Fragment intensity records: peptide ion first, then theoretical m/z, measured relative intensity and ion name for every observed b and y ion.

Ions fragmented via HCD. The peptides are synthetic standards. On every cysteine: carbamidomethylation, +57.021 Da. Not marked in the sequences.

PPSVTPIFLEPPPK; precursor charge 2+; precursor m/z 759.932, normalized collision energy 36
147.11   453 "y1+"
195.11   1367 "b2+"
244.17   2790 "y2+"
282.14   762 "b3+"
341.22   6865 "y3+"
381.21   1190 "b4+"
438.27   9999 "y4+"
482.26   2037 "b5+"
519.31   50 "y9++"
567.31   189 "y5+"
579.31   160 "b6+"
680.40   91 "y6+"
692.40   1374 "b7+"
711.41   155 "y13++"
827.47   318 "y7+"
839.47   1697 "b8+"
940.55   62 "y8+"
952.55   853 "b9+"
1037.60   1127 "y9+"
1081.59   1750 "b10+"
1138.65   351 "y10+"
1178.65   54 "b11+"
1237.72   52 "y11+"
1324.75   193 "y12+"

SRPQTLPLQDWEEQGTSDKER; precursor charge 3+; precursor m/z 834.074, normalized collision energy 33
175.12   3481 "y1+"
244.14   1389 "b2+"
304.16   438 "y2+"
342.20   604 "b6++"
390.72   1965 "b7++"
396.70   662 "y7++"
432.26   3130 "y3+"
460.73   567 "y8++"
469.25   377 "b4+"
525.25   987 "y9++"
547.28   617 "y4+"
568.81   511 "b10++"
570.30   1903 "b5+"
634.32   1791 "y5+"
682.81   609 "y11++"
683.38   9999 "b6+"
735.36   1988 "y6+"
792.38   6640 "y7+"
804.35   623 "y13++"
893.52   3195 "b8+"
920.44   3405 "y8+"
1021.58   2053 "b9+"
1049.49   4711 "y9+"
1136.61   6044 "b10+"
1178.53   2907 "y10+"
1322.69   1175 "b11+"
1364.61   1279 "y11+"
1451.73   530 "b12+"
1479.63   1482 "y12+"
1580.77   687 "b13+"

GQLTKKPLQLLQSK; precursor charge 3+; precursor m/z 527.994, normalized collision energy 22
147.11   611 "y1+"
186.09   5024 "b2+"
234.14   1091 "y2+"
299.17   984 "b3+"
362.20   205 "y3+"
400.22   474 "b4+"
433.78   230 "b8++"
463.79   826 "y8++"
475.29   1583 "y4+"
497.81   231 "b9++"
554.35   274 "b10++"
588.37   1087 "y5+"
591.88   1161 "y10++"
642.41   6767 "y11++"
656.41   324 "b6+"
674.92   407 "b12++"
698.95   9999 "y12++"
716.43   643 "y6+"
718.44   388 "b13++"
926.57   611 "y8+"
1054.66   258 "y9+"

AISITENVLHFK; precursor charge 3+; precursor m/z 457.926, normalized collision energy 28
147.11   3786 "y1+"
185.13   6142 "b2+"
272.16   735 "b3+"
294.18   2514 "y2+"
431.24   2123 "y3+"
443.74   865 "y7++"
494.27   6738 "y8++"
544.32   1947 "y4+"
550.81   1927 "y9++"
594.32   9999 "y10++"
643.39   1145 "y5+"
650.87   1039 "y11++"
757.44   2441 "y6+"
886.48   2143 "y7+"
987.53   8222 "y8+"

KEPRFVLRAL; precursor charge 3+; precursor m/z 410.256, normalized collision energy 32
132.10   199 "y1+"
203.14   156 "y2+"
256.15   15 "b4++"
258.14   56 "b2+"
355.20   20 "b3+"
359.24   202 "y3+"
379.22   13 "b6++"
435.76   27 "b7++"
437.78   138 "y7++"
472.32   566 "y4+"
486.31   9999 "y8++"
550.83   2185 "y9++"
571.39   341 "y5+"
718.46   588 "y6+"

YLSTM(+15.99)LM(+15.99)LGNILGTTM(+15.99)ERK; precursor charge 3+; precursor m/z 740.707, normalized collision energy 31
147.11   3864 "y1+"
277.15   6742 "b2+"
303.21   985 "y2+"
364.19   1305 "b3+"
391.20   1262 "y6++"
419.71   936 "y7++"
476.25   1850 "y8++"
579.29   819 "y4+"
618.32   3347 "y11++"
674.87   1186 "y12++"
680.34   2245 "y5+"
725.35   1573 "b6+"
748.38   2715 "y13++"
781.39   1686 "y6+"
804.93   3606 "y14++"
838.41   9999 "y7+"
872.39   1233 "b7+"
878.44   4738 "y15++"
928.97   2344 "y16++"
951.49   5561 "y8+"
972.48   7612 "y17++"
1042.49   1181 "b9+"
1156.54   928 "b10+"
1178.62   990 "y10+"
1235.64   1922 "y11+"
1348.73   1213 "y12+"

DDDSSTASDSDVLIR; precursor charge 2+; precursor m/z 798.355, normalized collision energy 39
175.12   7270 "y1+"
231.06   9999 "b2+"
288.20   1920 "y2+"
346.09   5585 "b3+"
401.29   2673 "y3+"
433.12   1609 "b4+"
500.36   9130 "y4+"
520.15   147 "b5+"
615.38   940 "y5+"
702.41   6235 "y6+"
817.44   2007 "y7+"
904.47   6015 "y8+"
975.51   4409 "y9+"
1076.56   2883 "y10+"
1163.59   1969 "y11+"
1250.62   522 "y12+"
1365.65   138 "y13+"

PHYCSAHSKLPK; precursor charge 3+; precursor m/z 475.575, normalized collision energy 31
147.11   2105 "y1+"
235.12   9999 "b2+"
244.17   7909 "y2+"
355.22   2013 "y6++"
357.25   922 "y3+"
390.74   261 "y7++"
398.18   592 "b3+"
434.26   352 "y8++"
485.34   611 "y4+"
514.27   2572 "y9++"
534.74   1843 "b9++"
572.38   3300 "y5+"
591.28   4201 "b10++"
595.80   9865 "y10++"
639.81   349 "b11++"
645.24   437 "b5+"
664.33   5375 "y11++"
709.44   1041 "y6+"
716.28   1645 "b6+"
780.47   408 "y7+"
867.50   805 "y8+"
1027.54   624 "y9+"
1190.60   251 "y10+"